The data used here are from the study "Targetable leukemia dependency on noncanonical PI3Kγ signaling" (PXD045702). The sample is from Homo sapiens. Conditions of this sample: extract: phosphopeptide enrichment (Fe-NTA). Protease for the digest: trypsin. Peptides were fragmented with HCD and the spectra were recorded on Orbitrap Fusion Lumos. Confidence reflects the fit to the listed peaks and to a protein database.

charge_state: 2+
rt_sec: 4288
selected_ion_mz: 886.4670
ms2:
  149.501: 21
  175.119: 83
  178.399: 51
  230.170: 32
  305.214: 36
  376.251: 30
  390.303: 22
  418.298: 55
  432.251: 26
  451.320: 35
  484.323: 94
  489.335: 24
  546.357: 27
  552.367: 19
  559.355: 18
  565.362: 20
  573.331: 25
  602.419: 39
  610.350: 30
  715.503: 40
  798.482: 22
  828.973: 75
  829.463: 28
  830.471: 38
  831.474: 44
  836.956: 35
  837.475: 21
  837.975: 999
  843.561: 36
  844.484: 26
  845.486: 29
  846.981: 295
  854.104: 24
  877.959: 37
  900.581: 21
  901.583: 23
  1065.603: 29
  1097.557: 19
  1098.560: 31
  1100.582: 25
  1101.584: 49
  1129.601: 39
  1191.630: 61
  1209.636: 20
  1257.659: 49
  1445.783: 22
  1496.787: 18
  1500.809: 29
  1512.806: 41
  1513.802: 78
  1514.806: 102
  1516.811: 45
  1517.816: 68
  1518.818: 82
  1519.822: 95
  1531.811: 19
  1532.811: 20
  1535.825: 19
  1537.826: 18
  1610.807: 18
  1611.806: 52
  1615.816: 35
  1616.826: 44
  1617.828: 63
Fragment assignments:
175.119,y(1)
305.214,intact tag
390.303,a(1)
418.298,b(1)
546.357,b(2)
559.355,y(5)
830.471,y(8)
837.475,prec-H3PO4(2+)
844.484,b(6)-H3PO4
877.959,prec-NH3(2+)
Candidates: {"[+304.2071]-LQGS[+79.9663]ATAAEASLLR": "more likely than not", "[+304.2071]-LQGSAT[+79.9663]AAEASLLR": "less likely"}
Same sequence; the site is what is uncertain.
From protein: Lck-interacting transmembrane adapter 1 (LIME1, Q9H400)
Location: 51-64
Taxon: Homo sapiens
Observed mass: 1770.919 Da